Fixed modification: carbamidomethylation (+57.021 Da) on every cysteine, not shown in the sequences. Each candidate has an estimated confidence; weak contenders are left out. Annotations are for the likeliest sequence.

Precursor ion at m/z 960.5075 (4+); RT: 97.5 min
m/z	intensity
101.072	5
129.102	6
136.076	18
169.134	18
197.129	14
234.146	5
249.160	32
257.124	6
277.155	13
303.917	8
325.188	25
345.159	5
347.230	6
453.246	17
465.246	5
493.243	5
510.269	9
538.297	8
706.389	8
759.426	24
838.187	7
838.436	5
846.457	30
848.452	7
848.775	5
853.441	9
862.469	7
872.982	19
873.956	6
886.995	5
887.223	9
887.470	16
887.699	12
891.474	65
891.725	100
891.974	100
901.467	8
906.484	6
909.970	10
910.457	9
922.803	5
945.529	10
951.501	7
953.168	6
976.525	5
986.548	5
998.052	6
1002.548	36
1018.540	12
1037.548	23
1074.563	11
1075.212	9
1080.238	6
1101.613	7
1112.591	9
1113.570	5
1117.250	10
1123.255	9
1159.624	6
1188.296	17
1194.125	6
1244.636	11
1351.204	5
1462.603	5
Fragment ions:
m/z 234.146: y(2)
m/z 347.230: y(3)
m/z 759.426: y(7)
m/z 846.457: y(8)
m/z 945.529: y(9)
m/z 1002.548: y(10)
m/z 1101.613: y(11)
m/z 872.982: y(17)(2+)
m/z 998.052: y(19)(2+)
m/z 1112.591: y(22)(2+)
m/z 1194.125: y(23)(2+)
m/z 1244.636: y(24)(2+)
m/z 1351.204: y(26)(2+)
m/z 953.168: y(28)(3+)
m/z 1018.540: y(30)(3+)
m/z 1037.548: y(31)(3+)
m/z 1080.238: y(32)(3+)
m/z 1188.296: y(35)(3+)
m/z 891.474: y(35)(4+)
m/z 277.155: b(2)
m/z 129.102: y(1)-H2O
m/z 249.160: a(2)
m/z 325.188: PVQ internal
m/z 453.246: PVQQ internal
m/z 510.269: PVQQG internal
m/z 101.072: immonium Q
m/z 136.076: immonium Y
m/z 891.725: y(35)(4+)+i
m/z 891.974: y(35)(4+)+2i
Peptide matches:
- YIPVQQGPVGVNVTYGGDHIPKSPFSVGVSPSLDLSK (99%)
PTMs: none
Calculated mass: 3837.9941 Da
Precursor mass error: +1.8 ppm
Intensity explained: 70%
Cleavages seen: 18 of 36
Precursor neutral mass: 3838.001 Da
Order not shown by the fragments: Y1-I2, P3-Q5, P8-V9, G10-V11, N12-V13, G16-D18, H19-I20, P21-S26, P31-D34, S36-K37

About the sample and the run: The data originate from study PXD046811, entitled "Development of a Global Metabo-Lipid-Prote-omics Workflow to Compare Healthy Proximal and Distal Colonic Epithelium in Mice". The biological material was derived from Mus musculus. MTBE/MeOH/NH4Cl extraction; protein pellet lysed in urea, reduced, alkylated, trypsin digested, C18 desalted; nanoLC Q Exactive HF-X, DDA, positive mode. Conditions of this sample: genotype: wild type; health: healthy. The peptides result from digestion with trypsin. The spectra come from Q Exactive HF-X, and fragmentation was by HCD.